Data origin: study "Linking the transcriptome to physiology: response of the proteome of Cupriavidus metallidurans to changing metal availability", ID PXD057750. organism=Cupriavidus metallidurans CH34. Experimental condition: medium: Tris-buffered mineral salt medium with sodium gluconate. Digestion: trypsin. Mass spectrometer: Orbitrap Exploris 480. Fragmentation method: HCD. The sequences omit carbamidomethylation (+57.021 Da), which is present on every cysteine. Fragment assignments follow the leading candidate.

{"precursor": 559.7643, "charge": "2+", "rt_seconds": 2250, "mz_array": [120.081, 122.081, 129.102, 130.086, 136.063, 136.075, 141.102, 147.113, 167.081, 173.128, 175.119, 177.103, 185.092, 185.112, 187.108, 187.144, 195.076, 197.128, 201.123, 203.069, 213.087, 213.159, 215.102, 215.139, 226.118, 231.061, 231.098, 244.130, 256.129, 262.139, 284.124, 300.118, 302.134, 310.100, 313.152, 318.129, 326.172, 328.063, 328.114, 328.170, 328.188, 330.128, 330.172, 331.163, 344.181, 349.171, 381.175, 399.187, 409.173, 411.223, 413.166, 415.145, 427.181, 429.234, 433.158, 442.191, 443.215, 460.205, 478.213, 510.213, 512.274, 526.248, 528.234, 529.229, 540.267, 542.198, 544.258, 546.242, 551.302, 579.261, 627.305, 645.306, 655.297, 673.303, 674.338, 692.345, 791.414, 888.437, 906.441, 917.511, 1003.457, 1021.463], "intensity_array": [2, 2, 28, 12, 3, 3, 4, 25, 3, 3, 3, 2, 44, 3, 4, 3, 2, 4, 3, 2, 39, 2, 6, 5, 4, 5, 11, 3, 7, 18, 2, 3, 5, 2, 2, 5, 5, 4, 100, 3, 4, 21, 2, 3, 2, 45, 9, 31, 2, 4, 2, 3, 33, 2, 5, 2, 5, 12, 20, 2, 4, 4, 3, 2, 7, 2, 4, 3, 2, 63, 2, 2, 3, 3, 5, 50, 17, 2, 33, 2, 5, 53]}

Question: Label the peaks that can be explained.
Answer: 147.11 is y1, 262.14 is y2, 349.17 is y3, 478.21 is y4, 579.26 is y5, 692.35 is y6, 791.41 is y7, 906.44 is y8, 1021.46 is y9, 213.09 is b2, 328.11 is b3, 427.18 is b4, 540.27 is b5, 129.10 is y1-H2O, 130.09 is y1-NH3, 244.13 is y2-H2O, 331.16 is y3-H2O, 460.21 is y4-H2O, 674.34 is y6-H2O, 888.44 is y8-H2O, 1003.46 is y9-H2O, 195.08 is b2-H2O, 310.10 is b3-H2O, 409.17 is b4-H2O, 185.09 is a2, 300.12 is a3, 399.19 is a4, 512.27 is a5, 187.11 is int. DV-CO, 187.14 is int. IT-CO, 197.13 is int. IT-H2O, 213.16 is int. VI, 215.10 is int. DV, 215.14 is int. IT, 231.06 is int. DD, 231.10 is int. TE, 318.13 is int. TES, 326.17 is int. ITE-H2O, 328.19 is int. DVI, 330.13 is int. DDV, 344.18 is int. ITE, 429.23 is int. DVIT, 433.16 is int. TESD, 443.22 is int. DDVI

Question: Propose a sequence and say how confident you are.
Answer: PDDVITESDK
Assignment confidence: confident, 99%
Could also be: nothing close